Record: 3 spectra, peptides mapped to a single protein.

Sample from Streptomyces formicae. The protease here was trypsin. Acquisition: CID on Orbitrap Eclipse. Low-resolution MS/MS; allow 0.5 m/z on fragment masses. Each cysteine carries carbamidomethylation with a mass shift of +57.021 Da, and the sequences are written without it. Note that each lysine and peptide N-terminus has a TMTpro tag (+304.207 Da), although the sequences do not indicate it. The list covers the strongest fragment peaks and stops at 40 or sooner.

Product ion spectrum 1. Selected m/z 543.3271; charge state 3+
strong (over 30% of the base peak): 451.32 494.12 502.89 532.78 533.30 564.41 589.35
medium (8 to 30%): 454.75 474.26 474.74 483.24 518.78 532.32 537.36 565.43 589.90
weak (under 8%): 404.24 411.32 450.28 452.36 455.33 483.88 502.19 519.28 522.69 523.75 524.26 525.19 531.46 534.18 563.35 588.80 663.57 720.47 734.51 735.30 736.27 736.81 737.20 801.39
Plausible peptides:
1) GSNPFTGVLK, 0.99
Peaks accounted for: 411.32 is y_5^2 | 451.32 is y_1 | 452.36 is y_1+i | 454.75 is b_6^2 | 474.26 is b_7-H2O^2 | 483.24 is b_7^2 | 532.78 is b_8^2 | 537.36 is precursor-H2O^3 | 563.35 is b_3 | 564.41 is y_2 | 565.43 is y_2+i | 589.35 is b_9^2 | 663.57 is y_3 | 720.47 is y_4

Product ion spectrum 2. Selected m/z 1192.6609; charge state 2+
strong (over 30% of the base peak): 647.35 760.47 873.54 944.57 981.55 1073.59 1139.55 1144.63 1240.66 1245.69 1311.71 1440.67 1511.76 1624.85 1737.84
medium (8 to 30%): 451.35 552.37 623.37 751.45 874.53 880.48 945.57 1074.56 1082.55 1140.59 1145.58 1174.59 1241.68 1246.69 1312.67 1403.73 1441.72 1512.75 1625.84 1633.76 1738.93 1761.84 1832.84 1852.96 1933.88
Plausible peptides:
1) NLDLLAEATGTTEQATK, 0.99
Peaks accounted for: 451.35 is y_1 | 552.37 is y_2 | 623.37 is y_3 | 647.35 is b_3 | 751.45 is y_4 | 760.47 is b_4 | 873.54 is b_5 | 874.53 is b_5+i | 880.48 is y_5 | 944.57 is b_6 | 945.57 is b_6+i | 981.55 is y_6 | 1073.59 is b_7 | 1074.56 is b_7+i | 1082.55 is y_7 | 1139.55 is y_8 | 1140.59 is y_8+i | 1144.63 is b_8 | 1145.58 is b_8+i | 1240.66 is y_9 | 1241.68 is y_9+i | 1245.69 is b_9 | 1246.69 is b_9+i | 1311.71 is y_10 | 1312.67 is y_10+i | 1403.73 is b_11 | 1440.67 is y_11 | 1441.72 is y_11+i | 1511.76 is y_12 | 1512.75 is y_12+i | 1624.85 is y_13 | 1625.84 is y_13+i | 1633.76 is b_13 | 1737.84 is y_14 | 1738.93 is y_14+i | 1761.84 is b_14 | 1832.84 is b_15 | 1852.96 is y_15 | 1933.88 is b_16

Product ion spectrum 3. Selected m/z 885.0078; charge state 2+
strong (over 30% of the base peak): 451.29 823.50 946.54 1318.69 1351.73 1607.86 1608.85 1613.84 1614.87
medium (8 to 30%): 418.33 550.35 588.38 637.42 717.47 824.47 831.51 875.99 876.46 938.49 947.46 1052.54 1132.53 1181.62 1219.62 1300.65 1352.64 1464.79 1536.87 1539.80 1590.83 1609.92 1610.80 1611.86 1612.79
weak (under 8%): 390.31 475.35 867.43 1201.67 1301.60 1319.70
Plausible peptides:
1) LGLENDWSVK, 0.99
Peaks accounted for: 390.31 is a_1 | 418.33 is b_1 | 451.29 is y_1 | 475.35 is b_2 | 550.35 is y_2 | 588.38 is b_3 | 637.42 is y_3 | 717.47 is b_4 | 823.50 is y_4 | 824.47 is y_4+i | 831.51 is b_5 | 875.99 is precursor-H2O^2 | 938.49 is y_5 | 946.54 is b_6 | 947.46 is b_6+i | 1052.54 is y_6 | 1132.53 is b_7 | 1181.62 is y_7 | 1201.67 is b_8-H2O | 1219.62 is b_8 | 1300.65 is b_9-H2O | 1318.69 is b_9 | 1319.70 is b_9+i | 1351.73 is y_9 | 1352.64 is y_9+i

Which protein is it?
Ferric hydroxamate ABC transporter, periplasmic substrate binding protein FhuD (KY5_0692c, A0A291Q1U5).

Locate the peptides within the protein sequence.
NLDLLAEATGTTEQATK (159-175), LGLENDWSVK (231-240), GSNPFTGVLK (274-283).

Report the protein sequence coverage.
11% (37 of 328 residues).